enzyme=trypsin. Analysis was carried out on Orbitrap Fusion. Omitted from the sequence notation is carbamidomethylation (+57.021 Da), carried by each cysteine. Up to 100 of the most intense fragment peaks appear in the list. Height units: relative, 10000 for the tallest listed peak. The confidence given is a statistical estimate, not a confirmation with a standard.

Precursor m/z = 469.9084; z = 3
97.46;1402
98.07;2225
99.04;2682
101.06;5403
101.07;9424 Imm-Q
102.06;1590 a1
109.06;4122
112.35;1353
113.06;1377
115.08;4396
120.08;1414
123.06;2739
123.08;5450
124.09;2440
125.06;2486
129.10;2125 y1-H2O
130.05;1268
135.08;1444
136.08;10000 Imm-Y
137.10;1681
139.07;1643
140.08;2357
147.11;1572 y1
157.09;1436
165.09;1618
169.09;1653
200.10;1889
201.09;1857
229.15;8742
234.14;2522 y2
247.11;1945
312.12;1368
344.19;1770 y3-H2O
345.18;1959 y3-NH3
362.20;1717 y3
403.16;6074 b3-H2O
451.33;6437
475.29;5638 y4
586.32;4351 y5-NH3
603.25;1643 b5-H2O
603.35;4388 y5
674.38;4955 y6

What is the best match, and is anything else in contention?
EYQAELAQLQSK - 0.99

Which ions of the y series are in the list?
y1, y2, y3, y4, y5 and y6.

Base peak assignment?
Peak m/z 136.08 -> Imm-Y: the immonium ion of tyrosine.